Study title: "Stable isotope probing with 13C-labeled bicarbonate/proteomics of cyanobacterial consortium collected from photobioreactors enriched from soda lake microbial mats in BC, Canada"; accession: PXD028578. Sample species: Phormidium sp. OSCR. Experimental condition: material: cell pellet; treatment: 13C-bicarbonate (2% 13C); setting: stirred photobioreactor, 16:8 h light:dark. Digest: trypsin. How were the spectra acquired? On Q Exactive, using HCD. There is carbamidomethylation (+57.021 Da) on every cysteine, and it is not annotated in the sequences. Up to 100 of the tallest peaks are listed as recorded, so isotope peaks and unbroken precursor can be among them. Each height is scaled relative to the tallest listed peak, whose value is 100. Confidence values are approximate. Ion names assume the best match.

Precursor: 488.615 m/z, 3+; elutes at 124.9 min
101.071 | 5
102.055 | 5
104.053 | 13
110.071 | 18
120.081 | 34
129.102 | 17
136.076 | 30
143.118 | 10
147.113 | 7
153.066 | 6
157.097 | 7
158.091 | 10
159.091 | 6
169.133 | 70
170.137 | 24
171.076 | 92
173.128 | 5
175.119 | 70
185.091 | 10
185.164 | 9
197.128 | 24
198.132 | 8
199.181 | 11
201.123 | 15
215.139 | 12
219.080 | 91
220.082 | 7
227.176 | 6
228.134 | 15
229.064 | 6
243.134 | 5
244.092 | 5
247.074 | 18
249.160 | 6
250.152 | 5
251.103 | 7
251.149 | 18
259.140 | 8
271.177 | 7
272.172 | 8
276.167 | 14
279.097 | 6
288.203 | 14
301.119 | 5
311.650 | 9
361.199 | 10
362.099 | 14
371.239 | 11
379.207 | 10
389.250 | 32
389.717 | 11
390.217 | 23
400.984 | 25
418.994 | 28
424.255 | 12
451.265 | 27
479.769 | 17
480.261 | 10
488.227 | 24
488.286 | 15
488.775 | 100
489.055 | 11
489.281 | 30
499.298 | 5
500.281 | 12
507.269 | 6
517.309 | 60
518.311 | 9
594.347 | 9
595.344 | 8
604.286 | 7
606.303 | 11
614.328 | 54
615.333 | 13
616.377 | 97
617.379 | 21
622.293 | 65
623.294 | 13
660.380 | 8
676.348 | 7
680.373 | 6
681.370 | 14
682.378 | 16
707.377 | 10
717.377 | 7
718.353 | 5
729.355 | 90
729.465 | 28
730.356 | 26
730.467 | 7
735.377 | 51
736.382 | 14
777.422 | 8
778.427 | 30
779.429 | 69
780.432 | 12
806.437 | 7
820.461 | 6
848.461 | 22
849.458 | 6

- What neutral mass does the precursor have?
  It comes to 1462.823 Da, via (m/z − 1.00728) × 3.

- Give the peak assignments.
  101.07 imm(Q)
110.07 imm(H)
158.09 y(1)-NH3
175.12 y(1)
250.15 y(4)-H2O++
251.15 b(2)
259.14 y(2)-NH3
276.17 y(2)
311.65 b(5)++
361.20 b(3)-H2O
371.24 y(3)-H2O
379.21 b(3)
389.25 y(3)
499.30 y(4)-H2O
500.28 y(4)-NH3
507.27 b(4)
517.31 y(4)
518.31 y(4) 13C
604.29 b(5)-H2O
616.38 y(5)
617.38 y(5) 13C
622.29 b(5)
623.29 b(5) 13C
718.35 b(6)-NH3
729.47 y(6)
730.47 y(6) 13C
735.38 b(6)
736.38 b(6) 13C
820.46 a(7)
848.46 b(7)
849.46 b(7) 13C

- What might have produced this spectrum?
  1. HLQQDLIVQLTR, secure

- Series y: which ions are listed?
  y1, y2, y3, y4, y5 and y6.